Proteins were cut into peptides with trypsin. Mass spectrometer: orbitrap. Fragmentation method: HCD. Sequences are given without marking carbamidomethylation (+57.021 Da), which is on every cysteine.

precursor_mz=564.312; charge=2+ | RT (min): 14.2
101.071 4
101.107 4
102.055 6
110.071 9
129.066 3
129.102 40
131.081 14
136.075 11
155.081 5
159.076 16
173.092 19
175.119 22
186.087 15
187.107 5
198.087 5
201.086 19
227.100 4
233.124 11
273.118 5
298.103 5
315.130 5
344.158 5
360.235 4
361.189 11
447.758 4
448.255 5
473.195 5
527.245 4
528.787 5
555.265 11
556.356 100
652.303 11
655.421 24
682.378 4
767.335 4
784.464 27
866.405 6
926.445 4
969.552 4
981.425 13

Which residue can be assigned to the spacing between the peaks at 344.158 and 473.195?
Between the peaks lies a gap of 129.037, matching glutamate (E), for which the residue mass is 129.043.

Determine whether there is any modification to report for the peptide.
No modification to report.

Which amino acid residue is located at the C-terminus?
Arginine, R.

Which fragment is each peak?
imm. Q 101.071, imm. K 101.107, imm. E 102.055, a2 131.081, b2 159.076, y1 175.119, internal GQ 186.087, b3-H2O 198.087, internal SGQ 273.118, internal GQE 315.130, b4 344.158, y3 360.235, y8-H2O²⁺ 447.758, y8-NH3²⁺ 448.255, b5 473.195, y10²⁺ 528.787, y5 556.356, b7-NH3 652.303, y6 655.421, y7 784.464, y9 969.552

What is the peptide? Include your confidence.
ASGQEVPVGKR
Probability: 99%

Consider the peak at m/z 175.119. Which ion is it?
m/z 175.119 represents y1, namely the last residue (R), charge 1+.

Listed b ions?
b2, b4 and b5.

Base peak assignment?
mz=556.356; ion=y5; description=the last 5 residues (PVGKR), charge 1+

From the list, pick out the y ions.
y1, y3, y5, y6, y7, y9 and y10.